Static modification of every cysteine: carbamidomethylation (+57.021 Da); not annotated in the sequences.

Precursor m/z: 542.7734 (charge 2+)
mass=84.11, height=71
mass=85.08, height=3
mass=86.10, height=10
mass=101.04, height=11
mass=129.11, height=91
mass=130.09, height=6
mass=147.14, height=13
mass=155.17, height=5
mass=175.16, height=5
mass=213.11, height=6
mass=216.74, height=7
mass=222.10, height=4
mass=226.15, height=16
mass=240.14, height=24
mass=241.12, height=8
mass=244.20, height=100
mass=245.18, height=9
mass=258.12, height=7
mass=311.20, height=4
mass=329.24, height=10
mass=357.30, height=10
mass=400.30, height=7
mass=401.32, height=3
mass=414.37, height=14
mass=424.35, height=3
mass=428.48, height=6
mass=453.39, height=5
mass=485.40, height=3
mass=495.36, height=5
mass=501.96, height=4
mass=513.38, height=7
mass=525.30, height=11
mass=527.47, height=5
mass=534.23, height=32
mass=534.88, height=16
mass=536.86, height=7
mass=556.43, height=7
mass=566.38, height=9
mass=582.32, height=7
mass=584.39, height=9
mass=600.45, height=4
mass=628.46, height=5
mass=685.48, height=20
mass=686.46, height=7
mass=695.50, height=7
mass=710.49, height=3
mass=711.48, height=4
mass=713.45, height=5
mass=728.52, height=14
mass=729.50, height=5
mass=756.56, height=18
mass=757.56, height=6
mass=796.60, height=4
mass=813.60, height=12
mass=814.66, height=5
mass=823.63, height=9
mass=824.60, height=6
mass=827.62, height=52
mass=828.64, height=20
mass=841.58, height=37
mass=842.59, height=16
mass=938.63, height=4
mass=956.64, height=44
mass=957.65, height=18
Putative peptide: ENLGAAQEPR, probability 90%; or KEAGPDPASGR, probability 5%
Another sequence also explains some of the peaks.
Mods: none | Elemental formula: C44H73N15O17 | Monoisotopic mass: 1083.5309 Da | Error: +1.3 ppm | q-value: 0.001 | Protein match: DNA 3'-5' helicase (TGME49_264840, S8F2M1) | Protein's organism: Toxoplasma gondii | Order not shown by the fragments: E1-N2
Fragment matches for the leading candidate: 86.10 L/I immonium; 175.16 y1; 226.15 b2-H2O; 244.20 b2; 329.24 a3; 357.30 b3; 401.32 y3; 414.37 b4; 485.40 b5; 534.23 precursor-H2O 2+; 556.43 b6; 582.32 y5-H2O; 600.45 y5; 710.49 y7-H2O; 711.48 y7-NH3; 728.52 y7; 729.50 y7 M+1; 813.60 b8; 814.66 b8 M+1; 823.63 y8-H2O; 841.58 y8; 842.59 y8 M+1; 938.63 y9-NH3

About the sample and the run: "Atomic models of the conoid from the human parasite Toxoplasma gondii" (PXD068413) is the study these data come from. Source organism: Toxoplasma gondii. Protein cleavage by trypsin. Spectrometer: Orbitrap Eclipse. MS2 resolution: low (0.5 m/z tolerance).